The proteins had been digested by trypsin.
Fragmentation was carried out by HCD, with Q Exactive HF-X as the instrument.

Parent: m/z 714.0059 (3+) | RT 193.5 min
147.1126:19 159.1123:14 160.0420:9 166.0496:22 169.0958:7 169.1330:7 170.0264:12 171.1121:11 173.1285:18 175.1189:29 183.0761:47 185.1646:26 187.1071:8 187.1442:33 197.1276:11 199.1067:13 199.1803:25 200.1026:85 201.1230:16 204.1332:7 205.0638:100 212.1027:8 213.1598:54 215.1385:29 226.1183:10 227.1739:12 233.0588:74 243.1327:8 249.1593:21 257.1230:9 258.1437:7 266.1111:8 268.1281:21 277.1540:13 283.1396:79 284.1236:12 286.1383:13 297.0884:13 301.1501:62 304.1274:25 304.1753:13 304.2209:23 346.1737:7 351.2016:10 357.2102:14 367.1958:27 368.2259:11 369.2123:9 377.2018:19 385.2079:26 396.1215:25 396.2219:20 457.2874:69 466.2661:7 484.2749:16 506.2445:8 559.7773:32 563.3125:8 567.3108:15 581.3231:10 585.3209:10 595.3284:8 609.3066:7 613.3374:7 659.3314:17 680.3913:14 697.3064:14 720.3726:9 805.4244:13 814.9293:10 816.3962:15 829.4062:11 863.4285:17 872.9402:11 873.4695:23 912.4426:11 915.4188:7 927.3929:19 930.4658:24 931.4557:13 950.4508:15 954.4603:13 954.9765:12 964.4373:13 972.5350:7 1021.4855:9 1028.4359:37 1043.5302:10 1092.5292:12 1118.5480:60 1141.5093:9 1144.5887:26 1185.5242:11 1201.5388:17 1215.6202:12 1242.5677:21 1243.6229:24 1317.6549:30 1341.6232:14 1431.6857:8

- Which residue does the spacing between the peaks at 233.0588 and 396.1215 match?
  Subtraction gives 163.0627, which matches the residue mass of tyrosine (Y) (163.0633).

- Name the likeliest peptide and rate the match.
    AC[+58.0055]YLSINPQKDETLETEK, probability 99%

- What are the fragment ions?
  m/z 147.1126: y1
m/z 205.0638: a2
m/z 233.0588: b2
m/z 258.1437: y2-H2O
m/z 377.2018: y3
m/z 396.1215: b3
m/z 506.2445: y4
m/z 659.3314: y11++
m/z 720.3726: y6
m/z 816.3962: y14++
m/z 872.9402: y15++
m/z 964.4373: y8
m/z 1092.5292: y9
m/z 1317.6549: y11
m/z 1431.6857: y12

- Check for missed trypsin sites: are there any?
  1 found, after K10.

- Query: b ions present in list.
  b2 and b3.

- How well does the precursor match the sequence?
  The mass error is -3.9 ppm, as the calculated m/z is 714.0087.